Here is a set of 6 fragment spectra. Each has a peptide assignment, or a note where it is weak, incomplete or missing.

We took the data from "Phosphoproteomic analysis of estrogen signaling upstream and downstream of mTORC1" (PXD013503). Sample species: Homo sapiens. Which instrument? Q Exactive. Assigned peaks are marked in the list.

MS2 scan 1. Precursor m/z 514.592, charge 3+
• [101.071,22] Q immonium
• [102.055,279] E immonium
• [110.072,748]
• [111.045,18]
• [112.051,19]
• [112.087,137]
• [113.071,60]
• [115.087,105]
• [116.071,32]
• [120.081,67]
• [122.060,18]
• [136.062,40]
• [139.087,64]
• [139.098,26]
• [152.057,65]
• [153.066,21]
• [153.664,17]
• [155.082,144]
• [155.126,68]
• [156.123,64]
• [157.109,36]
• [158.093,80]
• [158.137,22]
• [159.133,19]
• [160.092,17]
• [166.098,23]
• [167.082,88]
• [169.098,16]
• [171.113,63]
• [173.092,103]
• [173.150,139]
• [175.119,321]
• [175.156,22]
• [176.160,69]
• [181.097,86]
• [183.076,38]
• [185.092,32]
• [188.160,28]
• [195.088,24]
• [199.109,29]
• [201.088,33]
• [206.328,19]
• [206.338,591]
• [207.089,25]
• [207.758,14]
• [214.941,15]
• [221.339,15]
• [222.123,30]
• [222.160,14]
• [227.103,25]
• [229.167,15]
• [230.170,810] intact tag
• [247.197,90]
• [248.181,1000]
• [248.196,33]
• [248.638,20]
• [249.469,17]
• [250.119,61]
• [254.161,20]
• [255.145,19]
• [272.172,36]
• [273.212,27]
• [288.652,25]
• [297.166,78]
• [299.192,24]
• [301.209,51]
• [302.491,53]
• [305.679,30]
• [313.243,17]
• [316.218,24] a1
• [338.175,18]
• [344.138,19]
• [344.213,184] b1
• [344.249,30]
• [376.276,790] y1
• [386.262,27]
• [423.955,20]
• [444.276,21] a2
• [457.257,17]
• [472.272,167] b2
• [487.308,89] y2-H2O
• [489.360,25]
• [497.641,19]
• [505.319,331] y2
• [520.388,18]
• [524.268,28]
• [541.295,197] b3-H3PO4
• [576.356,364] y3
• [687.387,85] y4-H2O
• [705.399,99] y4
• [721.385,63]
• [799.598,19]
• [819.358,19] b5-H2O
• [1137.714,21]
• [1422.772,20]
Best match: [TMT6plex]-NQS[Phospho]PTEAEK[TMT6plex]
Probability: 98%

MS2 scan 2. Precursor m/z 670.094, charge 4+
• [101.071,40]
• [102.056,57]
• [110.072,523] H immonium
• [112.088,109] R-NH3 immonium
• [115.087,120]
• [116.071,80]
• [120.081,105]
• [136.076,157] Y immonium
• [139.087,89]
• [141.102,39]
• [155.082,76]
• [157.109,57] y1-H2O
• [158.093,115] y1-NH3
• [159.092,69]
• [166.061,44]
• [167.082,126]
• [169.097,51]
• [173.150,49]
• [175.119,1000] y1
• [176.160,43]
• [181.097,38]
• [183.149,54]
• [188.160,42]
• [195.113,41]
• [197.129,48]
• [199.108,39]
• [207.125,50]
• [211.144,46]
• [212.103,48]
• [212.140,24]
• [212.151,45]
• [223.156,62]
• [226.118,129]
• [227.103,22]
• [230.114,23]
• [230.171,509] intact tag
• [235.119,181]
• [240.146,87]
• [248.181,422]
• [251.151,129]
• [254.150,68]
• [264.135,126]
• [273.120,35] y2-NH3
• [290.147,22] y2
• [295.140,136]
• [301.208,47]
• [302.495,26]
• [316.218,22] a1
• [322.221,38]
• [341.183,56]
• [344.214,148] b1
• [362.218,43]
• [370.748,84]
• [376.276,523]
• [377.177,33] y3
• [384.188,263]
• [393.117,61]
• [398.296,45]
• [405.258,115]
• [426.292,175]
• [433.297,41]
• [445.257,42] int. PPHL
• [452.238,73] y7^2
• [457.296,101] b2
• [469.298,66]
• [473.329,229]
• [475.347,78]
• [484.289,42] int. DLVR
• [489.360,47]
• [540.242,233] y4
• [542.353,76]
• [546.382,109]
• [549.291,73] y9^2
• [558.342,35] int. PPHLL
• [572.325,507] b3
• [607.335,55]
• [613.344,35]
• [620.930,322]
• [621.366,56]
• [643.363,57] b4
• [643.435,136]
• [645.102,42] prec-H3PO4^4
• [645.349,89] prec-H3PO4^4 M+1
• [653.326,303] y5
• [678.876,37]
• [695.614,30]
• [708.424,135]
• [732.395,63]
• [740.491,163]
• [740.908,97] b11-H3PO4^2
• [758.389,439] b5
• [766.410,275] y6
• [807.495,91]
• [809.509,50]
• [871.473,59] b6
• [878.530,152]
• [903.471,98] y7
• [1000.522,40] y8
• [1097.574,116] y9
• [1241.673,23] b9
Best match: [TMT6plex]-NLDADLVRDRT[Phospho]PPHLLYSDR with an M+2 precursor
Probability: 99%

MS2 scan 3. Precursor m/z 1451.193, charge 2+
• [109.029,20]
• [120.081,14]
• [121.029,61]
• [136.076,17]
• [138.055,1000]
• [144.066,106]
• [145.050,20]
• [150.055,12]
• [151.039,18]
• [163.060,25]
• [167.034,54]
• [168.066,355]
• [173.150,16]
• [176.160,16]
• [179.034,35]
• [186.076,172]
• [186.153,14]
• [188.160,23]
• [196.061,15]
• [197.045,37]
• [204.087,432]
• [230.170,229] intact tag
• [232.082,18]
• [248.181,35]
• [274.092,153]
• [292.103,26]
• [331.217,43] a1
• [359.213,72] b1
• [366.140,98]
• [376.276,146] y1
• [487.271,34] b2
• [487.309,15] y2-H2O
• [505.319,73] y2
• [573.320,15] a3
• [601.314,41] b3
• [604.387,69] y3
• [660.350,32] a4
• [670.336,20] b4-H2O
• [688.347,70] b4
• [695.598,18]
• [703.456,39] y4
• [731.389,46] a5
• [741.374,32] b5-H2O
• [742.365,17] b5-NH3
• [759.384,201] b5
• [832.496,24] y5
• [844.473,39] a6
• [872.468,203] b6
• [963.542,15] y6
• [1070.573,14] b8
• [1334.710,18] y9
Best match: [TMT6plex]-EQNSALPTS[Phospho]SQDEELMEVVEK[TMT6plex]
Probability: 50%
Also possible: [TMT6plex]-EQNSALPTSS[Phospho]QDEELMEVVEK[TMT6plex], probability 45%

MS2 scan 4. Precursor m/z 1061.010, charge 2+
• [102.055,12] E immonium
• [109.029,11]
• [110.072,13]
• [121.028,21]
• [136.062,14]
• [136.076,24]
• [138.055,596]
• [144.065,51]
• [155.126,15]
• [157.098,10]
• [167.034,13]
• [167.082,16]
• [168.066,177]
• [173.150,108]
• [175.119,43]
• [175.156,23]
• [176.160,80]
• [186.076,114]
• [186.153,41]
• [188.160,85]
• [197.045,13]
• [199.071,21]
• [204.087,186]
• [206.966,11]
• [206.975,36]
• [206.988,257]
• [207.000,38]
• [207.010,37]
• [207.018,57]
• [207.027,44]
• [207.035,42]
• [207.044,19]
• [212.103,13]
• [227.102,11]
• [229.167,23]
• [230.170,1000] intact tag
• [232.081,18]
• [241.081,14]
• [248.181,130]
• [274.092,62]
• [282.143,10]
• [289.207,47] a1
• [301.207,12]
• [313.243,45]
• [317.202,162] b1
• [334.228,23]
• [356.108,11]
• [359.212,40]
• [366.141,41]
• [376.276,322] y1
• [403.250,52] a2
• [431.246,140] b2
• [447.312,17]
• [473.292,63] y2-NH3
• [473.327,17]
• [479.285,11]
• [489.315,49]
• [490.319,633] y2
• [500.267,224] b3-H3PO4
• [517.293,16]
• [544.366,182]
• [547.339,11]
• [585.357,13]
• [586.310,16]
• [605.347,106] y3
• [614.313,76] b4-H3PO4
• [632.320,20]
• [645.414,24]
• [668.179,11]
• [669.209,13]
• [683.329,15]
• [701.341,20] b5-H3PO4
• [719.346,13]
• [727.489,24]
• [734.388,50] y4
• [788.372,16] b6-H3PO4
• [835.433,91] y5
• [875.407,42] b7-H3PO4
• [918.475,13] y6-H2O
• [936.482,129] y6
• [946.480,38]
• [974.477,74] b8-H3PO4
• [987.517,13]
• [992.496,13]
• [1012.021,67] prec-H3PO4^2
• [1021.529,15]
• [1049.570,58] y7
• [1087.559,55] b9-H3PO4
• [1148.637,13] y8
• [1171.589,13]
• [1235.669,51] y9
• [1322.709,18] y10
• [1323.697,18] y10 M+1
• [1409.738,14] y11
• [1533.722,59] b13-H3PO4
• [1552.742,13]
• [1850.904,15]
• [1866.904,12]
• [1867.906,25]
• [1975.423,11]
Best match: [TMT6plex]-SNS[Phospho]NSSSVITTEDNK[TMT6plex]
Probability: 55%
Also possible: [TMT6plex]-SNSNSS[Phospho]SVITTEDNK[TMT6plex], probability 20%; [TMT6plex]-SNSNS[Phospho]SSVITTEDNK[TMT6plex], probability 20%

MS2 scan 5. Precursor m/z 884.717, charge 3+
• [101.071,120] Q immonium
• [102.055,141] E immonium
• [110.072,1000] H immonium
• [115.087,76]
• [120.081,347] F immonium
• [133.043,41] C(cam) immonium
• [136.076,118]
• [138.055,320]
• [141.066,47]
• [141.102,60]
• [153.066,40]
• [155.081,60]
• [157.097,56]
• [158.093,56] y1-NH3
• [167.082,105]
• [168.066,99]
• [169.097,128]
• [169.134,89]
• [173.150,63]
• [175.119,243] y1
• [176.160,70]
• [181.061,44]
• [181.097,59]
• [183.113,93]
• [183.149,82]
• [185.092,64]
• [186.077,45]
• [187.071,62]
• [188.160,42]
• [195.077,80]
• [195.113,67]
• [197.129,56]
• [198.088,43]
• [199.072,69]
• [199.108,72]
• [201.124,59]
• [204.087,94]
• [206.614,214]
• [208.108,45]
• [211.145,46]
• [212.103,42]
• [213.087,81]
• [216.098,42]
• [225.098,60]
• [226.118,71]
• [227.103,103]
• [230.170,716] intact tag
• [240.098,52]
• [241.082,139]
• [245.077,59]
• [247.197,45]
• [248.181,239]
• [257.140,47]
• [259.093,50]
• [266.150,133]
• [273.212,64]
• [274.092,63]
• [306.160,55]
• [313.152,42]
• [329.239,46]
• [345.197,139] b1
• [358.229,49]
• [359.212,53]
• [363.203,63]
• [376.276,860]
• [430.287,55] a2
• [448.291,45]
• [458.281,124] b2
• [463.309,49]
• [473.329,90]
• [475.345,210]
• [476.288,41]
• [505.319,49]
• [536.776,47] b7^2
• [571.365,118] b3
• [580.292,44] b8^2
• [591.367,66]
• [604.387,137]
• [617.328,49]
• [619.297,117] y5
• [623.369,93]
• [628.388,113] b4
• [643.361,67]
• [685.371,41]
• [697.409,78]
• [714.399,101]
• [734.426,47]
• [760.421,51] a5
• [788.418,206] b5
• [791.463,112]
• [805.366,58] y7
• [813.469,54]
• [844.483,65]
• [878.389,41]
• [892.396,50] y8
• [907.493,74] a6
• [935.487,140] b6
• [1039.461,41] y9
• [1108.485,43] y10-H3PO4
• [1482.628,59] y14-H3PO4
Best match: [TMT6plex]-DLLGC[Carbamidomethyl]FHSGTES[Phospho]FSGEGC[Carbamidomethyl]QVR
Probability: 90%
Also possible: [TMT6plex]-DLLGC[Carbamidomethyl]FHSGT[Phospho]ESFSGEGC[Carbamidomethyl]QVR, probability 5%

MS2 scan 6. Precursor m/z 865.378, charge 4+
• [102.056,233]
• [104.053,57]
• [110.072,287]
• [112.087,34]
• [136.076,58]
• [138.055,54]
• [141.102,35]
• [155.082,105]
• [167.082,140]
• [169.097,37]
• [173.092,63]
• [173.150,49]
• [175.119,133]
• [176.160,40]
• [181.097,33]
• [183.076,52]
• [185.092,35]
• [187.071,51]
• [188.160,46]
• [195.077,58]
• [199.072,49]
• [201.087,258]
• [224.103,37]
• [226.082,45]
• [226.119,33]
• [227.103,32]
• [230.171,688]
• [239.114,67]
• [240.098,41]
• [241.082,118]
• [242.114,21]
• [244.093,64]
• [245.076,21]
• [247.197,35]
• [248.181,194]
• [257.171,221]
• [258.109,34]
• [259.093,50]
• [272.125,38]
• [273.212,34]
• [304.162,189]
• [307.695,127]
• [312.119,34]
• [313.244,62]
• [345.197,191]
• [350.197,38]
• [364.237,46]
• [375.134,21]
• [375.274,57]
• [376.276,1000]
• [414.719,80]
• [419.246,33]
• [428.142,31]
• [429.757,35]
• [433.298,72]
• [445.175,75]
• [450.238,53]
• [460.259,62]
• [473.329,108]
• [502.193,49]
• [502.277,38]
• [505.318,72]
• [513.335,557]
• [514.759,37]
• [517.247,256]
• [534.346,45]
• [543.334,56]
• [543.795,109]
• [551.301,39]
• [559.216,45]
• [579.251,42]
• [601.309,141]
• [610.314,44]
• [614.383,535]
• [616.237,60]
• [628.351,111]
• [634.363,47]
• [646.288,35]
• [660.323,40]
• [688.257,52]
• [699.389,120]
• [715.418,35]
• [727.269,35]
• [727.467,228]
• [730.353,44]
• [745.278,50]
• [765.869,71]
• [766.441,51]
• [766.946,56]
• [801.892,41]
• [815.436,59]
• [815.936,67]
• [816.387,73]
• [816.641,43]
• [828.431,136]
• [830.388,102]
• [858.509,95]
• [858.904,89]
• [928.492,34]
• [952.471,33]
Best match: unknown